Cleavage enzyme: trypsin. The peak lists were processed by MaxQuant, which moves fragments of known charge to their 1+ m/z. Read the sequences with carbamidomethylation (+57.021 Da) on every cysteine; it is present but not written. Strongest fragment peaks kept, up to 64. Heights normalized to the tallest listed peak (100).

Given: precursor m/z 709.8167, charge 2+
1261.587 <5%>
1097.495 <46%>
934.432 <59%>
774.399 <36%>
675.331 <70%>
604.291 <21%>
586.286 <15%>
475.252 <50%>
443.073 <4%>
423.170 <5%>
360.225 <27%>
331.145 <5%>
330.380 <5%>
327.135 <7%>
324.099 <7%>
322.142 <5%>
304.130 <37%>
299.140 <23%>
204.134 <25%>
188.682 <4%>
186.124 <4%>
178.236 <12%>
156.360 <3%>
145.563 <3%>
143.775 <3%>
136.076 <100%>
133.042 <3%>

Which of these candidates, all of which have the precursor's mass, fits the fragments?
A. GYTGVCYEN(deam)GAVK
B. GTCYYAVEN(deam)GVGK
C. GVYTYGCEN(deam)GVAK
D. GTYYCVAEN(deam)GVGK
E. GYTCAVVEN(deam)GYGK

D, GTYYCVAEN(deam)GVGK. Compare the matched b and y ions: 2 for A, 5 for B, 0 for C, 9 for D and 3 for E.

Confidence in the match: 99%
Peak labels: {"204.134": "y(2)", "360.225": "y(4)", "475.252": "y(5)", "604.291": "y(6)", "675.331": "y(7)", "774.399": "y(8)", "934.432": "y(9)", "1097.495": "y(10)", "322.142": "b(3)", "186.124": "y(2)-18", "586.286": "y(6)-18", "304.130": "b(3)-18", "299.140": "internal-YY-28", "324.099": "internal-YC", "327.135": "internal-YY", "331.145": "internal-CVA", "423.170": "internal-YCV", "133.042": "imm C(cam)", "136.076": "imm Y"}